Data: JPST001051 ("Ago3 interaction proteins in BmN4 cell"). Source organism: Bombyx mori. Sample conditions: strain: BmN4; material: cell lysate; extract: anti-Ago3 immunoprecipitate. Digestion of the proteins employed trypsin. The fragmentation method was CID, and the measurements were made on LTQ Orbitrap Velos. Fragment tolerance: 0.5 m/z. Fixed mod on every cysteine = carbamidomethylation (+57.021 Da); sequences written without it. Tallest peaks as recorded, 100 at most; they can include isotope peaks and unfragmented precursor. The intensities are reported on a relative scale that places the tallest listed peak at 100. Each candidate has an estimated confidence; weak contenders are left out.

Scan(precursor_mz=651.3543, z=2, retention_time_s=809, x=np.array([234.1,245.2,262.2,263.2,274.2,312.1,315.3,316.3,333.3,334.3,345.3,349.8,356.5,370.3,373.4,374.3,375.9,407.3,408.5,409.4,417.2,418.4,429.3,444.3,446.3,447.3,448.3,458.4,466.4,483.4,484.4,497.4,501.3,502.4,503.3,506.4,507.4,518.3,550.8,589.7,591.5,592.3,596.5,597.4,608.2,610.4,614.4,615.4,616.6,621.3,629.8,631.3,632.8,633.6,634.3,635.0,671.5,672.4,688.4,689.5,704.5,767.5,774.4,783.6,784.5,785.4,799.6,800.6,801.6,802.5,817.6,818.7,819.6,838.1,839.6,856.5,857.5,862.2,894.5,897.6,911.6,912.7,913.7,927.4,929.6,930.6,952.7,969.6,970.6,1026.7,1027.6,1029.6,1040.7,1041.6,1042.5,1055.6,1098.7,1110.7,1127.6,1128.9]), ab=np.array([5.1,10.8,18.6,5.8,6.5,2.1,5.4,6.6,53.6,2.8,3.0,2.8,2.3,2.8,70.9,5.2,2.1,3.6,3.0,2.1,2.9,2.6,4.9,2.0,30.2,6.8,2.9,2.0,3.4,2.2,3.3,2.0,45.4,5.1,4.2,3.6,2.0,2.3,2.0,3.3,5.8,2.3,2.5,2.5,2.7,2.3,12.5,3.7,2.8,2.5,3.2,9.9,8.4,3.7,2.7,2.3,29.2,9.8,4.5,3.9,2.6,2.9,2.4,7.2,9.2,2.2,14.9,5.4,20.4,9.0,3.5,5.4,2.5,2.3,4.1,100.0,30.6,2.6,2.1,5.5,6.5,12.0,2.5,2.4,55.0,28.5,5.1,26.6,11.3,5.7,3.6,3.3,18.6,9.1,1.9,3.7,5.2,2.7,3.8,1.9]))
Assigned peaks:
mz,ion
373.4,y3 +PTR
501.3,y4 +Q
614.4,y5 +I
671.5,y6 +G
799.6,y7 +Q
856.5,y8 +G
969.6,y9 +I
1040.7,y10 +A
262.2,b2 +NF
333.3,b3 +A
446.3,b4 +I
688.4,b7 +GQG
801.6,b8 +I
929.6,b9 +Q
1026.7,b10 +P
1127.6,b11 +T
483.4,y4-H2O
484.4,y4-NH3
597.4,y5-NH3
245.2,b2-NH3
315.3,b3-H2O
429.3,b4-NH3
783.6,b8-H2O
784.5,b8-NH3
911.6,b9-H2O
1110.7,b11-NH3
234.1,a2
374.3,y3 iso1
447.3,b4 iso1
502.4,y4 iso1
615.4,y5 iso1
672.4,y6 iso1
785.4,b8-NH3 iso1
800.6,y7 iso1
802.5,b8 iso1
857.5,y8 iso1
930.6,b9 iso1
970.6,y9 iso1
1027.6,b10 iso1
1041.6,y10 iso1
Matches:
1. NFAIGQGIQPTR | near certain
PTMs: none
Theoretical neutral mass: 1300.6888 Da
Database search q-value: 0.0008
From protein: 60S ribosomal protein L7a (RpL7A, Q5UAT3)
Residues: 40-51
Protein's organism: Bombyx mori
Order taken from the database: N1-F2